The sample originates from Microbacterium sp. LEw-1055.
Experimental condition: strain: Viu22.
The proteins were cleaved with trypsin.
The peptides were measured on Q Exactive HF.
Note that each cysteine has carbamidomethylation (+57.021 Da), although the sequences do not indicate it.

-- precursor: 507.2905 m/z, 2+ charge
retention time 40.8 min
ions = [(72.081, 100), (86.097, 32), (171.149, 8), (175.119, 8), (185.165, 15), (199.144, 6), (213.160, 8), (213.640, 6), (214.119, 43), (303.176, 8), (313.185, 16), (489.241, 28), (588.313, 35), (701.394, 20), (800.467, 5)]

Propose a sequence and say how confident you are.
GGVVIVGEGAR
Match probability: 99%

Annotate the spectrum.
72.081 V immonium; 214.119 b3; 588.313 y6; 86.097 L/I immonium; 489.241 y5; 701.394 y7; 313.185 b4; 185.165 internal-VI-CO; 171.149 internal-VV-CO; 175.119 y1; 303.176 y3; 213.160 internal-VI; 199.144 internal-VV; 800.467 y8

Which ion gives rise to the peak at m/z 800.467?
The peak at m/z 800.467 comes from y8, that is, the last 8 residues (VIVGEGAR), charge 1+.